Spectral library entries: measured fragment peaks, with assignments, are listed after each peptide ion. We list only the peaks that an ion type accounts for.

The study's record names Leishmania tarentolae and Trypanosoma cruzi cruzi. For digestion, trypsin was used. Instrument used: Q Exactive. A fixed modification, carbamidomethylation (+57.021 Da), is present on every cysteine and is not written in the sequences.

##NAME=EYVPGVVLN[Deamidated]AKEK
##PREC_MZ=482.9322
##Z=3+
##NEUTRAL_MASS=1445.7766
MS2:
129.102:45 (y1-H2O+);
136.076:28 (imm(Y));
147.113:21 (y1+);
155.081:95 (int(PG));
238.148:19 (y4++);
254.149:100 (int(VPG));
265.118:77 (a2+);
293.113:43 (b2+);
352.541:50 (y10+++);
353.218:38 (int(VPGV));
475.286:38 (y4+);
479.784:23 (y9++);
528.307:87 (y10++);
590.313:89 (y5+);
703.397:73 (y6+);
802.468:59 (y7+);
958.548:52 (y9+)
Posterior probability: 99%

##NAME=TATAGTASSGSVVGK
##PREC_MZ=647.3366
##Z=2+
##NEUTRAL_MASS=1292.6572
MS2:
129.102:16 (y1-H2O+);
145.097:85 (a2+);
173.092:100 (b2+);
204.134:40 (y2+);
256.128:41 (b3-H2O+);
274.139:37 (b3+);
303.202:21 (y3+);
327.165:20 (b4-H2O+);
546.326:12 (y6+);
552.288:24 (y13-H2O++);
633.359:28 (y7+);
720.385:47 (y8+);
791.422:32 (y9+);
892.469:17 (y10+);
931.477:18 (y11-H2O+);
949.493:91 (y11+);
1020.525:26 (y12+);
1121.578:18 (y13+)
Posterior probability: 99%